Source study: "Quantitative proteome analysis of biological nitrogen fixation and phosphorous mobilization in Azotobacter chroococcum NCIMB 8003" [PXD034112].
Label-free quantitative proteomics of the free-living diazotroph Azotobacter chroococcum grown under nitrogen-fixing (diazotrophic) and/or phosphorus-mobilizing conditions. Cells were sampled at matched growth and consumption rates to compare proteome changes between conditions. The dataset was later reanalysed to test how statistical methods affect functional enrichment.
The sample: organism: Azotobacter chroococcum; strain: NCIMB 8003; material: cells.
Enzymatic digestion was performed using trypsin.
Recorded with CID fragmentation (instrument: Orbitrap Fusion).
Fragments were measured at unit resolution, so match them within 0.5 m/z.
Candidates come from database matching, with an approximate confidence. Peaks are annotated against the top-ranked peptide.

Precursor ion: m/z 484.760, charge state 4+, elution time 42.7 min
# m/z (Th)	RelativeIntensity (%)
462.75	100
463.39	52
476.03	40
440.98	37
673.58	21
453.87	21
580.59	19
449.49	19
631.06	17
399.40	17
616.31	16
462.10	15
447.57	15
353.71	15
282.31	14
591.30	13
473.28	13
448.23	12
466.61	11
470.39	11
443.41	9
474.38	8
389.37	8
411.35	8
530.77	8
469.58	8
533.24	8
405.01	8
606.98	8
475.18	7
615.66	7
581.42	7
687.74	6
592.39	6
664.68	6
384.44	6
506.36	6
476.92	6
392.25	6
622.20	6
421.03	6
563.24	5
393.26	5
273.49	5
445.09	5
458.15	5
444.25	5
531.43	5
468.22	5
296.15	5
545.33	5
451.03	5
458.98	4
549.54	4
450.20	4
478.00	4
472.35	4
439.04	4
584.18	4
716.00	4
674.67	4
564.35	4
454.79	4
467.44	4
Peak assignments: 282.31 [y6++], 353.71 [b7++], 389.37 [b8++], 392.25 [y4], 449.49 [y13+++], 530.77 [y10++], 563.24 [y6], 580.59 [y11++], 591.30 [b6], 592.39 [b6 isotope], 616.31 [y12++], 631.06 [b12++], 673.58 [y13++]
Shortlist:
1) GEHPGIDAVRVELGNTGSK: 99%
Mods: none | Share of listed intensity explained: 23% | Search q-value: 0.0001 | Residues the ladder does not order: G1-I6, R10-E12, G14-N15, T16-K19